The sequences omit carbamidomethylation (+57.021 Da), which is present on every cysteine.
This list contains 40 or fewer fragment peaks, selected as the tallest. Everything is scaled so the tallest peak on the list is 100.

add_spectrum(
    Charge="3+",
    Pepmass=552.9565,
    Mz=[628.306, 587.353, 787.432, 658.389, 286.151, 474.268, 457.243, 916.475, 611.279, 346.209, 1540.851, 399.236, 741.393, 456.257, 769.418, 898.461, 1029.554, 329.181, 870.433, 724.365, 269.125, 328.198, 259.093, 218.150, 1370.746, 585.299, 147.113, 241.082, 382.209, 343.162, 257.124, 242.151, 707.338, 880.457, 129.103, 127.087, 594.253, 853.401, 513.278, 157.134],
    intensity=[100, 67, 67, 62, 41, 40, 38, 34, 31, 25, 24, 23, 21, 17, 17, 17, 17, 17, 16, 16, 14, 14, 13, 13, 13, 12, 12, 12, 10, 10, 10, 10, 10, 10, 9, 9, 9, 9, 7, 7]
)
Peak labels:
- y1+, 147.113
- y2+, 218.150
- y3+, 346.209
- y4+, 474.268
- y5+, 587.353
- y6+, 658.389
- y7+, 787.432
- y8+, 916.475
- y9+, 1029.554
- b2+, 286.151
- b3+, 399.236
- b4+, 513.278
- b5+, 628.306
- b6+, 741.393
- b7+, 870.433
- y1-H2O+, 129.103
- y3-H2O+, 328.198
- y3-NH3+, 329.181
- y4-H2O+, 456.257
- y4-NH3+, 457.243
- y7-H2O+, 769.418
- y8-H2O+, 898.461
- b2-NH3+, 269.125
- b3-NH3+, 382.209
- b5-NH3+, 611.279
- b6-NH3+, 724.365
- b7-NH3+, 853.401
- int(EE-H2O), 241.082
- int(LQ), 242.151
- int(QQ), 257.124
- int(EE), 259.093
- int(LND), 343.162
ID: [Carbamyl]-NKLNDLEEALQQAK
Conf.: 0.75
Also possible: NK[Carbamyl]LNDLEEALQQAK - 0.10; none of these - 0.15
Protein: Keratin, type II cytoskeletal 2 epidermal (KRT2, P35908)
Position in protein: 440-453
Taxon: Homo sapiens
Observed mass: 1655.848 Da

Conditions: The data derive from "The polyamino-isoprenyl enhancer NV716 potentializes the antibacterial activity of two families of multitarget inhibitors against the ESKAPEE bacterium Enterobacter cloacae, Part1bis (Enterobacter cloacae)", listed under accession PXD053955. Organism(s): Enterobacter cloacae. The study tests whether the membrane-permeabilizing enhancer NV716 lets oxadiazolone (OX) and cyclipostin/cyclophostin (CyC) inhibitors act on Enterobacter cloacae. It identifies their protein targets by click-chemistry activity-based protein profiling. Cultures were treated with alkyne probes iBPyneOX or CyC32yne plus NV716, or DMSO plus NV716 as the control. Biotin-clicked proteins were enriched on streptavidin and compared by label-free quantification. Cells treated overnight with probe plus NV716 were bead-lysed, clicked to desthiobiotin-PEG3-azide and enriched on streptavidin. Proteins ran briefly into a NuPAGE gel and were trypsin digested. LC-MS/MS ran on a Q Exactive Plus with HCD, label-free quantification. Conditions of this sample: strain: ATCC 23355; material: cell lysate; extract: streptavidin enrichment of click-labelled proteins. The proteins were cleaved with trypsin. Instrument: Q Exactive Plus. Note that fragments of known charge are reported as if singly charged.